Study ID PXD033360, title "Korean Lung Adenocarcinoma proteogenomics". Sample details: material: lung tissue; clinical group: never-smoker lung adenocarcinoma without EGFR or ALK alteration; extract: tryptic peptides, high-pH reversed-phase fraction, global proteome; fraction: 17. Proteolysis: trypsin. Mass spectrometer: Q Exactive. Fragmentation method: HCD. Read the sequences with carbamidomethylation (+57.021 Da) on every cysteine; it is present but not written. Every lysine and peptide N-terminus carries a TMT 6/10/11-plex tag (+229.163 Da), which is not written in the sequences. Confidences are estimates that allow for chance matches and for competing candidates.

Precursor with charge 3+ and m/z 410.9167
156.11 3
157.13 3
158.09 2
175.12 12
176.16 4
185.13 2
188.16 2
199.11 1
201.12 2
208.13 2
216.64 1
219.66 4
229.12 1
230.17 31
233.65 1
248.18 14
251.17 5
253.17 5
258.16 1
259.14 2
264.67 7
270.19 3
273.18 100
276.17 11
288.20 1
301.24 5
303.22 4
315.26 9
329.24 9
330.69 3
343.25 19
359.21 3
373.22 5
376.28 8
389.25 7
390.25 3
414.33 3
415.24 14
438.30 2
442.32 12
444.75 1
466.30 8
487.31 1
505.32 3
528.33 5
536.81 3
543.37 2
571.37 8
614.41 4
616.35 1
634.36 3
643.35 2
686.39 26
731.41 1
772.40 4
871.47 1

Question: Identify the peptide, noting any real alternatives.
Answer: LVEDLRTR, probability 0.99

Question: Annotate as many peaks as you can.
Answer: {"y1-17": 158.09, "y1": 175.12, "VE-28 internal": 201.12, "y3-17(2+)": 208.13, "y3(2+)": 216.64, "VE internal": 229.12, "whole tag": 230.17, "y2-18": 258.16, "y2-17": 259.14, "y4-17(2+)": 264.67, "LR internal": 270.19, "y4(2+)": 273.18, "y2": 276.17, "a1": 315.26, "y5(2+)": 330.69, "b1": 343.25, "a2": 414.33, "y3-17": 415.24, "b2": 442.32, "y7(2+)": 444.75, "y4-17": 528.33, "a3": 543.37, "b3": 571.37, "y5-17": 643.35, "b4": 686.39, "y6-17": 772.40, "y7-17": 871.47}

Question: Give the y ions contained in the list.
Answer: y1, y2, y3, y4, y5 and y7.

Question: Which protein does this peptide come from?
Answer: Glutamate dehydrogenase 1, mitochondrial (GLUD1, P00367), residues 85 to 92.

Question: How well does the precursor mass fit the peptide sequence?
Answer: m/z calculated: 410.9171. Resulting error: -1.0 ppm.

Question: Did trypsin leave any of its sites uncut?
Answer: Missed cleavages: 1; C-terminal to R6.